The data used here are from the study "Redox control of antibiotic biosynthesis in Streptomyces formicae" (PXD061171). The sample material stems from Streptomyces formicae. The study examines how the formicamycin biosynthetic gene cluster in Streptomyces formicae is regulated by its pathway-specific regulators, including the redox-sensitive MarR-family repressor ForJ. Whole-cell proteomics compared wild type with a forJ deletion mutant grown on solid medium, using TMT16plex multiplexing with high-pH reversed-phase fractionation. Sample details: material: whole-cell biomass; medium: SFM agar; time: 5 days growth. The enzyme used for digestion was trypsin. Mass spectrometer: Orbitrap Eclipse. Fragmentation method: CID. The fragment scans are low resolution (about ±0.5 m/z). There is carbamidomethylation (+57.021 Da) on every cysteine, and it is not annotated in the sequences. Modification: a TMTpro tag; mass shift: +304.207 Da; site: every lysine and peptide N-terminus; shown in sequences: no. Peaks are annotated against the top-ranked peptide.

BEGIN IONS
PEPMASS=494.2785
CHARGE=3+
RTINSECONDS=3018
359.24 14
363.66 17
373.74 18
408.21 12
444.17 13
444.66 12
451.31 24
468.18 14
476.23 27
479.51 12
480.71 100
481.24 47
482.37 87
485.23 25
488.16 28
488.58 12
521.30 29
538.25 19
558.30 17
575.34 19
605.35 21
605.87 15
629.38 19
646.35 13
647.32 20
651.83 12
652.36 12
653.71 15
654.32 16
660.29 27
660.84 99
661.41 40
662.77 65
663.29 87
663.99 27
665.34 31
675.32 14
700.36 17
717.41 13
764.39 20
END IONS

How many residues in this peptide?
The peptide is 11 residues long.

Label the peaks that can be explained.
y4 at 575.34, y5 +A at 646.35, y6 +A at 717.41, y9²⁺ +GSV at 480.71, y10²⁺ +D at 538.25, b2 +TD at 521.30, b4 +GS at 665.34, b5 +V at 764.39, b9²⁺ at 605.35, b4-H2O at 647.32, y6²⁺ or y10³⁺ at 359.24, precursor-H2O³⁺ at 488.58

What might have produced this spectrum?
TDGSVAAFRPR
Reliability: 99%

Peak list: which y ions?
y4, y5, y6, y9 and y10.